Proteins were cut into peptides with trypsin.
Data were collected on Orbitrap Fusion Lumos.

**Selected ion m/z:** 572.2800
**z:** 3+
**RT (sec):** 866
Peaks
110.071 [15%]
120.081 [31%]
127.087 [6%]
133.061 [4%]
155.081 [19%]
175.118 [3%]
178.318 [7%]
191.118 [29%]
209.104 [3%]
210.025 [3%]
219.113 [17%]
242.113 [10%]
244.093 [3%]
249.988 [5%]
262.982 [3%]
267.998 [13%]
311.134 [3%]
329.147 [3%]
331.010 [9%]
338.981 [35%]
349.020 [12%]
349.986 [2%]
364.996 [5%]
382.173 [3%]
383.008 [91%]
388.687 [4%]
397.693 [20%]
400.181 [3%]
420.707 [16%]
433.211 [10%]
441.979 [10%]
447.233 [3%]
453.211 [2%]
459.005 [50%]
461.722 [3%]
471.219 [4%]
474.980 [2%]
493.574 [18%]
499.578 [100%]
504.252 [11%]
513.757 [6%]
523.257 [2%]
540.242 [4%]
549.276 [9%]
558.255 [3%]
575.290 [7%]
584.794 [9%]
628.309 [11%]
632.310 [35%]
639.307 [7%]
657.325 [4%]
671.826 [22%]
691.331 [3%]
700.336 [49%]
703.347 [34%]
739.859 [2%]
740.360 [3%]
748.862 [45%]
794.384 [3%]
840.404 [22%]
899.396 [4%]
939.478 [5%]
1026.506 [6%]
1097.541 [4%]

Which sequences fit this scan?
- FAPGSSAASVHAGAGGSGAR	very strong

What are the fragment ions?
m/z 110.071: imm. H
m/z 120.081: imm. F
m/z 127.087: int(PG-CO)
m/z 155.081: int(PG)
m/z 175.118: y1
m/z 191.118: a2
m/z 209.104: int(HA)
m/z 219.113: b2
m/z 242.113: int(PGS)
m/z 329.147: int(PGSS)
m/z 400.181: int(PGSSA)
m/z 420.707: y10²⁺
m/z 447.233: y5
m/z 471.219: int(PGSSAA)
m/z 499.578: y18³⁺
m/z 504.252: y6
m/z 513.757: y12²⁺
m/z 523.257: y19³⁺
m/z 549.276: y13²⁺
m/z 575.290: y7
m/z 584.794: y14²⁺
m/z 628.309: y15²⁺
m/z 632.310: y8
m/z 671.826: y16²⁺
m/z 691.331: y17-H2O²⁺
m/z 700.336: y17²⁺
m/z 703.347: y9
m/z 739.859: y18-H2O²⁺
m/z 740.360: y18-H2O²⁺+i
m/z 748.862: y18²⁺
m/z 840.404: y10
m/z 939.478: y11
m/z 1026.506: y12
m/z 1097.541: y13